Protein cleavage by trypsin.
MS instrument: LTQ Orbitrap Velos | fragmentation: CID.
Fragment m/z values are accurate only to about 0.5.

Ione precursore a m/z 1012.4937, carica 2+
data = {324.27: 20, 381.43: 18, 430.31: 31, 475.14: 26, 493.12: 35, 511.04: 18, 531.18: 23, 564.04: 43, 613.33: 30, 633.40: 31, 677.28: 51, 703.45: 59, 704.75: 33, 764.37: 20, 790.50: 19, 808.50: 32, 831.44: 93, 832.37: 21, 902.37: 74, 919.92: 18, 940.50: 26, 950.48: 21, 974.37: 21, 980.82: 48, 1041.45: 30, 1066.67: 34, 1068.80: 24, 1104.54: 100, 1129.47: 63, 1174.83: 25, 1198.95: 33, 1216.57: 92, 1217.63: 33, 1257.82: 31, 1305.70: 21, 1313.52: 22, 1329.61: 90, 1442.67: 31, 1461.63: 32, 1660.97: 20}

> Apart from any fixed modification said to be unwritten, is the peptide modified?
Yes. The peptide carries the following: oxidation on M2 and oxidation on M4.

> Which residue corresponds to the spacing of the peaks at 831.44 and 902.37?
The interval measures 70.93 and matches alanine (A), residue mass 71.04.

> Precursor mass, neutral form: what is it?
2022.973 Da, found by subtracting 1.00728 from the m/z and multiplying the difference by 2.

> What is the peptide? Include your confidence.
  EM[Oxidation]SM[Oxidation]ALLSNLAQGDTLAAR 0.99

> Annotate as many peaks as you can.
430.31 = y4, 531.18 = y5, 703.45 = y7, 831.44 = y8, 902.37 = y9, 1129.47 = y11, 1216.57 = y12, 1329.61 = y13, 1442.67 = y14, 1660.97 = y16, 511.04 = b4, 808.50 = b7, 493.12 = b4-H2O, 564.04 = b5-H2O, 677.28 = b6-H2O, 790.50 = b7-H2O, 1104.54 = b10-H2O, 832.37 = y8 isotope, 1217.63 = y12 isotope

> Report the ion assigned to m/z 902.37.
Ion: y9. m/z: 902.37. Corresponds to the last 9 residues (AQGDTLAAR), charge 1+.

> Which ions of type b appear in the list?
b4 and b7.

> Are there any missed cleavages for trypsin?
No missed sites.

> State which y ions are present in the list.
y4, y5, y7, y8, y9, y11, y12, y13, y14 and y16.